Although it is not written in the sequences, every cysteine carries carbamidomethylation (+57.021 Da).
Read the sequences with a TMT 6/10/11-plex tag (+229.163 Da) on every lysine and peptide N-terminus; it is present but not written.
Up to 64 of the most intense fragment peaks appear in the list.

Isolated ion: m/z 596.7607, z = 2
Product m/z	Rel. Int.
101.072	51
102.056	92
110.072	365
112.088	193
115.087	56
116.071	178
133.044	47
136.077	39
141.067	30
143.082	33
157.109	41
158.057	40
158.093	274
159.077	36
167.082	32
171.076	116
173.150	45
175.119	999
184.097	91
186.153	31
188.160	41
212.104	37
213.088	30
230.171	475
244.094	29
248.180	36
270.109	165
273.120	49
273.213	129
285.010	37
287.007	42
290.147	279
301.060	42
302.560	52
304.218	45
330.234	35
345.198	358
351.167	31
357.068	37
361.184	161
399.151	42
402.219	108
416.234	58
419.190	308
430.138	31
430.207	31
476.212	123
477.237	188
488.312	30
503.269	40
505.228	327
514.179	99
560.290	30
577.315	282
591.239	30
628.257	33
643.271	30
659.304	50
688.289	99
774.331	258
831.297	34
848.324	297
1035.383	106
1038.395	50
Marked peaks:
y1 +R: 175.119
y2 +D: 290.147
y3 +E: 419.190
y5 +GD: 591.239
y6 +P: 688.289
y7 +C: 848.324
b1 +D: 345.198
b2 +C: 505.228
b4 +PG: 659.304
b5 +D: 774.331
y1-H2O: 157.109
y1-NH3: 158.093
y2-NH3: 273.120
y7-NH3: 831.297
a2: 477.237
PGD internal: 270.109
PGDE internal: 399.151
CPGD internal: 430.138
PGDED internal: 514.179
immonium E: 102.056
immonium R-NH3: 112.088
immonium C(cam): 133.044
cleaved tag: 230.171
First choice: DCPGDEDR
Conf.: confident, 99%
Competing matches: none
Modified residues: only the fixed ones | Elemental formula: C43[13C]4H74N13[15N]O20S | Calculated mass: 1191.5029 Da | Error: +3.3 ppm | Explained intensity: 62% | Measured neutral mass: 1191.507 Da | Order not shown by the fragments: none

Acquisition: Source species: Mus musculus. Conditions of this sample: material: skeletal muscle. Peptides were generated by digestion with trypsin. Instrument: Q Exactive HF.